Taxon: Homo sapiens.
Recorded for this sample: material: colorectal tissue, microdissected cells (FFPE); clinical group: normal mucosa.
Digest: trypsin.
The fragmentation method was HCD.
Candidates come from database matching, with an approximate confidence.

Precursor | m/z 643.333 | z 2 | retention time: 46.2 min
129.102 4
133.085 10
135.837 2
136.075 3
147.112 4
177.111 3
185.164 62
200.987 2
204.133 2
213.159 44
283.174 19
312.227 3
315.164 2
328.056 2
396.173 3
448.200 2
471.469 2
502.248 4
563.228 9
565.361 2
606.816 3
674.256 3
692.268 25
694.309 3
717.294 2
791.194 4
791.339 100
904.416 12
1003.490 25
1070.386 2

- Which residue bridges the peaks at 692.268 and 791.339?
  Gap: 99.071 | Match: valine (V) | Residue mass: 99.068

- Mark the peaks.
  - y1, 147.112
- y2, 204.133
- y4, 448.200
- y5, 563.228
- y6, 692.268
- y7, 791.339
- y7²⁺, 396.173
- y8, 904.416
- y9, 1003.490
- y9²⁺, 502.248
- b3, 283.174
- y1-H2O, 129.102
- y3-H2O, 315.164
- y6-H2O, 674.256
- int(VL-CO), 185.164
- int(VL), 213.159
- int(VLV), 312.227

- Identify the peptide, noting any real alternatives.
  PGKVLVEDDEGK
Certainty: secure, 99%

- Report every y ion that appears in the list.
  y1, y2, y4, y5, y6, y7, y8 and y9.

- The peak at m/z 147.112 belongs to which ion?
  The identity of the m/z 147.112 peak is y1: the last residue (K), charge 1+.